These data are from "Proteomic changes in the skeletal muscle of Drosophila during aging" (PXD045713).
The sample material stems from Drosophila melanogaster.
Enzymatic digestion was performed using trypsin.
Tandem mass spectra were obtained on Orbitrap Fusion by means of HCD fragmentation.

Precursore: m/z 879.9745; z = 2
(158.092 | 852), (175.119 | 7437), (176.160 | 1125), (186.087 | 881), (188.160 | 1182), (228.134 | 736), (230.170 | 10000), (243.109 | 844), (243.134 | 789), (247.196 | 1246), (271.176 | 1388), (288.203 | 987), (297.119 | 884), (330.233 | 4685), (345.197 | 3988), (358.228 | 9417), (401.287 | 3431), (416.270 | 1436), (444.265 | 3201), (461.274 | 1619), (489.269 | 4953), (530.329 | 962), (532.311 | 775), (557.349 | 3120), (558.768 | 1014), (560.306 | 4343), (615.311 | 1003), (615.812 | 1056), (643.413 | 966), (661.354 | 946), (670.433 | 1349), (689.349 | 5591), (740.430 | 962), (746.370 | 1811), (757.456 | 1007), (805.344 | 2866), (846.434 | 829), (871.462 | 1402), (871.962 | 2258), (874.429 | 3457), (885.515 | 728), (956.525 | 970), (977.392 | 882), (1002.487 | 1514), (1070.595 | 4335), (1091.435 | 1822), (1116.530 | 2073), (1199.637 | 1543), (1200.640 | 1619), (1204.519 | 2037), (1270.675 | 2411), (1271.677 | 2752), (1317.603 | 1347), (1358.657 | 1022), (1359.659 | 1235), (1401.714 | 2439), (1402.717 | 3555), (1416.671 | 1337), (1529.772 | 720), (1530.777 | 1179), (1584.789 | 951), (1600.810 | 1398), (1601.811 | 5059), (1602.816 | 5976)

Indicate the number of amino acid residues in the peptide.
The peptide has 13 residues.

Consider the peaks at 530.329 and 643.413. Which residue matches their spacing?
The two peaks differ by 113.084; this matches leucine or isoleucine (L/I), residue mass 113.084.

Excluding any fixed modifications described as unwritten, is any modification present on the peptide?
Yes, the following: a TMT 6/10/11-plex tag on the N-terminus.

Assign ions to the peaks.
175.119: y1
288.203: y2
401.287: y3
530.329: y4
643.413: y5
757.456: y6
885.515: y7
1070.595: y9
1199.637: y10
1270.675: y11
1401.714: y12
358.228: b1
489.269: b2
560.306: b3
689.349: b4
746.370: b5
874.429: b6
1002.487: b7
1116.530: b8
1358.657: b10
158.092: y1-NH3
271.176: y2-NH3
740.430: y6-NH3
330.233: a1
461.274: a2
532.311: a3
661.354: a4
846.434: a6
871.462: precursor-NH3++
186.087: int GQ
228.134: int NL
243.109: int QN
243.134: int LE
230.170: whole tag
871.962: precursor-NH3++ isotope
1200.640: y10 isotope
1271.677: y11 isotope
1359.659: b10 isotope
1402.717: y12 isotope

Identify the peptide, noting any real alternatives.
  (tmt)-QMAEGQQNLELIR	99%

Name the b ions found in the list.
b1, b2, b3, b4, b5, b6, b7, b8 and b10.

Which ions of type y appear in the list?
y1, y2, y3, y4, y5, y6, y7, y9, y10, y11 and y12.